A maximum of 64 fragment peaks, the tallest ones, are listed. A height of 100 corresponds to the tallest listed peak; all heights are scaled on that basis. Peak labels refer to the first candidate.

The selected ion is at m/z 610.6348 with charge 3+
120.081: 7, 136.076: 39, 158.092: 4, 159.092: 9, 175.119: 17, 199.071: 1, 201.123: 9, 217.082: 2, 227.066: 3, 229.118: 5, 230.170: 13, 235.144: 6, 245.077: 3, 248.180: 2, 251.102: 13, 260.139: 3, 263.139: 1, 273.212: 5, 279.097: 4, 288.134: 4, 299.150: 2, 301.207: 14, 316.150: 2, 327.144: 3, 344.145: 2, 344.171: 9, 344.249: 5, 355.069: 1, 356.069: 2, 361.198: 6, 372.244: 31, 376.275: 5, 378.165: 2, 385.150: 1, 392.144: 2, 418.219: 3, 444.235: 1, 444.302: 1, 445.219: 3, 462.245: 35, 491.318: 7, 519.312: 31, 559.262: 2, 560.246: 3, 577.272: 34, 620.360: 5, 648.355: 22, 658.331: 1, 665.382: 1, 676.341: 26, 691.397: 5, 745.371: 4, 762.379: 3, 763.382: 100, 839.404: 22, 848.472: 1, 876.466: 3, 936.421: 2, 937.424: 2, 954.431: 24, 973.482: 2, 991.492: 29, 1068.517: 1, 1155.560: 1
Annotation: imm. F 120.08, imm. Y 136.08, y1-NH3 158.09, imm. W 159.09, y1 175.12, internal-DT-H2O 199.07, internal-DI-CO 201.12, internal-DT 217.08, internal-ED-H2O 227.07, internal-DI 229.12, whole tag 230.17, internal-YV-CO 235.14, internal-ED 245.08, internal-DY-CO 251.10, internal-TW-CO 260.14, internal-YV 263.14, a1 273.21, internal-DY 279.10, internal-TW 288.13, b1 301.21, internal-VDT 316.15, internal-DID 344.15, y2-NH3 344.17, a2 344.25, y2 361.20, b2 372.24, internal-DYV 378.17, internal-FED 392.14, y3-H2O 444.24, y3-NH3 445.22, y3 462.25, a3 491.32, b3 519.31, y4-H2O 559.26, y4-NH3 560.25, y4 577.27, a4 620.36, b4 648.36, y5-H2O 658.33, y5 676.34, b5-H2O 745.37, b5 763.38, y6 839.40, a6 848.47, b6 876.47, y7-H2O 936.42, y7-H2O M+1 937.42, y7 954.43, b7-H2O 973.48, b7 991.49
Sequence: [TMT6plex]-AAFEDIDYVDTWR (prob. 99%)
Modifications: a TMT 6/10/11-plex tag on the N-terminus
Formula: C81[13C]4H121N18[15N]O26
Error: -0.5 ppm
Precursor neutral mass: 1828.883 Da
Residues the ladder does not order: none

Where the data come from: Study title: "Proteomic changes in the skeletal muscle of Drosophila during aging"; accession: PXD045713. Material from Drosophila melanogaster was analysed. The sample: run type: fraction series; strain: w1118; material: thorax (skeletal muscle), male; mixed conditions: age 1 week and 8 weeks; fraction: 10. The peptides result from digestion with trypsin. Measured on Orbitrap Fusion (HCD).